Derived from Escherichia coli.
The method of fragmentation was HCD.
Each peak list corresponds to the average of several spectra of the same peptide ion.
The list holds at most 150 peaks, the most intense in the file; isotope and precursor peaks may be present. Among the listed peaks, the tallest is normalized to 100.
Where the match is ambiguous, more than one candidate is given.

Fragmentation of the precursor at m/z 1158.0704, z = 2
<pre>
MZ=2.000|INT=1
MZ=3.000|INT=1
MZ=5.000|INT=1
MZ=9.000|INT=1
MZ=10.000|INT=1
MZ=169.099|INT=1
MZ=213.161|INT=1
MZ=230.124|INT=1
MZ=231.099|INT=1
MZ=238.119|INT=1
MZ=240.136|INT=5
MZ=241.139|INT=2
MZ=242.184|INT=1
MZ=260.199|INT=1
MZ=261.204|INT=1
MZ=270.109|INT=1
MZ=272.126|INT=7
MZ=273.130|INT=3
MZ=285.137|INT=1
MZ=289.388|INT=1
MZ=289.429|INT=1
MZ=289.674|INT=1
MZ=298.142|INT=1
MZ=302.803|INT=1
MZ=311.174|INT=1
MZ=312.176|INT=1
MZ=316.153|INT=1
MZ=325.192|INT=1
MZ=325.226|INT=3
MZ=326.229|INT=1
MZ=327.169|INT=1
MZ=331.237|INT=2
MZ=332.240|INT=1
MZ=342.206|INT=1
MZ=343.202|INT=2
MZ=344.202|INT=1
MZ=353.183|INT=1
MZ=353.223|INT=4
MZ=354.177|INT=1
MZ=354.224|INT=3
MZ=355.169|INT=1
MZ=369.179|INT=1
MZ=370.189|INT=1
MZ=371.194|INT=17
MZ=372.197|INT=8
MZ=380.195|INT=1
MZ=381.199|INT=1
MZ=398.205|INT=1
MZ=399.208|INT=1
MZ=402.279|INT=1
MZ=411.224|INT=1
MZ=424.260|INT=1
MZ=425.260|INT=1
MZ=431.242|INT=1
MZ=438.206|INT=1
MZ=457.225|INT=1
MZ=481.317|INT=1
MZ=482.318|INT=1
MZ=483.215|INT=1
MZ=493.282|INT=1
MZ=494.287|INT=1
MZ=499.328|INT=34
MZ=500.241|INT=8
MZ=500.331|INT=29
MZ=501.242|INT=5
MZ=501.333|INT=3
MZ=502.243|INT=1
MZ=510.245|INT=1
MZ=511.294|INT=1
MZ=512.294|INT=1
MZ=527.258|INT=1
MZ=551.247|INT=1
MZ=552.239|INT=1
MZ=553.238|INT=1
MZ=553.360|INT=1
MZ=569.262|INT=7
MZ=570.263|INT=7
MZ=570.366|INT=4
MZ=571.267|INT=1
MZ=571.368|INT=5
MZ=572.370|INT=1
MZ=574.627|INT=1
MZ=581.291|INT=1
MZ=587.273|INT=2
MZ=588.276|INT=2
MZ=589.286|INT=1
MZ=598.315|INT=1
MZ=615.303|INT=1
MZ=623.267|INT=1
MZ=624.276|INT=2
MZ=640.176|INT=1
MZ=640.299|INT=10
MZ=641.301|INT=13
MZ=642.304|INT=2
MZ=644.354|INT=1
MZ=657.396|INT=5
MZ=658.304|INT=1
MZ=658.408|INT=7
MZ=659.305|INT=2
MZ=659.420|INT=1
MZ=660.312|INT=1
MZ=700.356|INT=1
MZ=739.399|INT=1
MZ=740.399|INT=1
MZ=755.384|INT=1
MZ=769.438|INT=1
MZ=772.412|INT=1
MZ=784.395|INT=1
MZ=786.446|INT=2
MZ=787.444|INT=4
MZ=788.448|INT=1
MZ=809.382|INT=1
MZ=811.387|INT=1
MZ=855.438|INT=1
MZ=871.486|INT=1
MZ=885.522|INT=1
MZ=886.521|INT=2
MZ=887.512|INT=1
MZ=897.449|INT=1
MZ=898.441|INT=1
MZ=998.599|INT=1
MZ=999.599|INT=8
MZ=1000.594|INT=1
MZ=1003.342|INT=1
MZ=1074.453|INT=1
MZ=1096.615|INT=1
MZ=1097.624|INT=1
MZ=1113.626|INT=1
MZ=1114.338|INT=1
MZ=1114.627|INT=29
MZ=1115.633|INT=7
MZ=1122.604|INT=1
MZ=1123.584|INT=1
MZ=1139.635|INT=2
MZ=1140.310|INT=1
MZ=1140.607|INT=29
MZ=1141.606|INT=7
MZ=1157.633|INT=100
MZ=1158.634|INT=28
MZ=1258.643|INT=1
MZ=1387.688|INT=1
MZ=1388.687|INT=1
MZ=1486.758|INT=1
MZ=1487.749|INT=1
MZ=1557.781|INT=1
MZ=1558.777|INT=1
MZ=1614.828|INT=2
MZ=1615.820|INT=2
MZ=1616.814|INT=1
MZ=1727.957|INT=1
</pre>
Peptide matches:
#1 TELEN[Deamidated]LGAVEC[Carbamidomethyl]QVVQGGVHFK (probable)
Bond coverage: 10 of 20
Taxon: Escherichia coli
Stretches of unproven order: T1-E2, L3-L6, C11-V13, G16-V18, H19-K21
Fragment assignments:
431.242  y3+ +HFK
644.354  y6+ +GGV
772.412  y7+ +Q
871.486  y8+ +V
1258.643  y11+ +C[Carbamidomethyl]QV
1387.688  y12+ +E
1486.758  y13+ +V
1557.781  y14+ +A
1614.828  y15+ +G
231.099  b2+ +TE
512.294  y4-H2O+
755.384  y7-NH3+
855.438  y16-H2O++
811.387  b8-H2O+
1388.687  y12+ isotope
1487.749  y13+ isotope
1558.777  y14+ isotope
1615.820  y15+ isotope
1616.814  y15+ 2nd isotope